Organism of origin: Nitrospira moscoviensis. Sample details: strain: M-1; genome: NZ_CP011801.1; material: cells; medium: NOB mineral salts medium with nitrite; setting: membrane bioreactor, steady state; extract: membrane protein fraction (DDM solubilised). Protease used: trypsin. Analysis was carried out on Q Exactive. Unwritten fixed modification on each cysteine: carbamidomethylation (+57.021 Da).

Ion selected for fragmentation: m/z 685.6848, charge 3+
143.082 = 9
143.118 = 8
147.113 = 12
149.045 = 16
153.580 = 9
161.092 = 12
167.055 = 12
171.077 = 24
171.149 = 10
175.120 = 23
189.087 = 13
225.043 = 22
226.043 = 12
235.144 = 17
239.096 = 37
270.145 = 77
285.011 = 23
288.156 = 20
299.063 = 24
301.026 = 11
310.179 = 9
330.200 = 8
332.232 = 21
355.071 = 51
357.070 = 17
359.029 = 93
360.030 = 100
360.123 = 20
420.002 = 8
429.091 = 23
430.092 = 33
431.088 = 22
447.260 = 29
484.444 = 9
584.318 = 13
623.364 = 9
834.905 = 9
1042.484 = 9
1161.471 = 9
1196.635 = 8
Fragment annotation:
- 147.11: y1+
- 332.23: y3+
- 447.26: y4+
- 584.32: y5+
- 1196.64: y11+
- 834.91: y15++
- 189.09: b2+
- 288.16: b3+
- 171.08: b2-H2O+
- 270.15: b3-H2O+
- 161.09: a2+
- 360.12: internal-PDM[Oxidation]
Proposed peptides:
1. STVVPDM[Oxidation]IGHTFAVHN[Deamidated]GKK [90%]
Modifications: oxidation on M7 and deamidation on N16; Chemical formula: C90H143N25O28S; Explained intensity: 29%; Cleavages seen: 8 of 18; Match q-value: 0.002; From protein: Small ribosomal subunit protein uS19 (rpsS, A0A0K2G9L0); Position in protein: 38-56; Protein's organism: Nitrospira moscoviensis; Order not fixed by the main ion series: S1-T2, P5-I8, G9-V14, G17-K18